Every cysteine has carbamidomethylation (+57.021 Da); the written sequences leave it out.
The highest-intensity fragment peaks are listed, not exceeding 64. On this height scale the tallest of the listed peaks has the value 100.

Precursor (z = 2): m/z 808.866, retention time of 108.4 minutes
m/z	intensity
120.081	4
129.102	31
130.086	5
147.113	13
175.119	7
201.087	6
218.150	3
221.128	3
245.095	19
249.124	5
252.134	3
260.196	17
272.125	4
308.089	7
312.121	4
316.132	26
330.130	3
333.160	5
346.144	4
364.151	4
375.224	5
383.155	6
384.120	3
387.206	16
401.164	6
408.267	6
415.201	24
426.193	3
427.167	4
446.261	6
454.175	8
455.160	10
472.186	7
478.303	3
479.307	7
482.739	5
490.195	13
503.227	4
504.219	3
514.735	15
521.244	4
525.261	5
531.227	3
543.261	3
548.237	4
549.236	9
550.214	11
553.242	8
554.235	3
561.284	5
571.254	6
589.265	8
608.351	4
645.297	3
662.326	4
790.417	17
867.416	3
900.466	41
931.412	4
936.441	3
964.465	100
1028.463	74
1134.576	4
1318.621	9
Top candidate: SSPM(ox)AVPGP(ox)M(ox)GPMGPR
Probability correct: 10%
Alternative assignments: SSPM(ox)AVPGPM(ox)GP(ox)MGPR (10%); SSPM(ox)AVP(ox)GPM(ox)GPMGPR (10%); SSPM(ox)AVPGPM(ox)GPM(ox)GPR (5%)
The peaks do not settle the modification site.
Precursor neutral mass: 1615.717 Da
Explained peaks, assuming the first: y1 at 175.119, b3 at 272.125, int. PM(ox)A at 316.132, int. PM(ox)AV at 415.201, b5-H2O at 472.186, y10-CH4SO 2+ at 482.739, b5 at 490.195, y10 2+ at 514.735, b6-H2O at 571.254, b6 at 589.265, y9-CH4SO at 867.416, y9 at 931.412, y10-CH4SO at 964.465, y10 at 1028.463, y12-CH4SO at 1134.576

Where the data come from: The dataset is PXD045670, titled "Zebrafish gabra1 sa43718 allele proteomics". The specimen is from Danio rerio. Experimental condition: material: whole brain homogenate. Proteins were cut into peptides with trypsin. Instrument | Q Exactive.